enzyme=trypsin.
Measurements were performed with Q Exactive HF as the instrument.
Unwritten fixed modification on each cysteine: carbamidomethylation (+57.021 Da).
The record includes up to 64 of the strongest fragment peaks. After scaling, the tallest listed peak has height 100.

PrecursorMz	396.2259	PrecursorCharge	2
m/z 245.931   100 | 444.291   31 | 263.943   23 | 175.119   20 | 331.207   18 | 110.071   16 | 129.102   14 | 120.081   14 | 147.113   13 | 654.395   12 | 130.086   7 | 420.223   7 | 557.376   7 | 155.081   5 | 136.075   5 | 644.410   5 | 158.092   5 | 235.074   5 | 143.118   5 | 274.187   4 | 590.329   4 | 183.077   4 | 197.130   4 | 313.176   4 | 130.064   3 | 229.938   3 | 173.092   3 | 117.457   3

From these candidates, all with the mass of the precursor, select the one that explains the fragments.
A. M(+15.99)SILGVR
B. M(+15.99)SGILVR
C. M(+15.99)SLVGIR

A (M(+15.99)SILGVR). Matched b and y ions stand at 7 for A, 5 for B and 5 for C.

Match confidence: 0.99
Fragment assignments:
  158.092 y(1)-NH3+
  175.119 y(1)+
  235.074 b(2)+
  274.187 y(2)+
  331.207 y(3)+
  444.291 y(4)+
  557.376 y(5)+
  644.410 y(6)+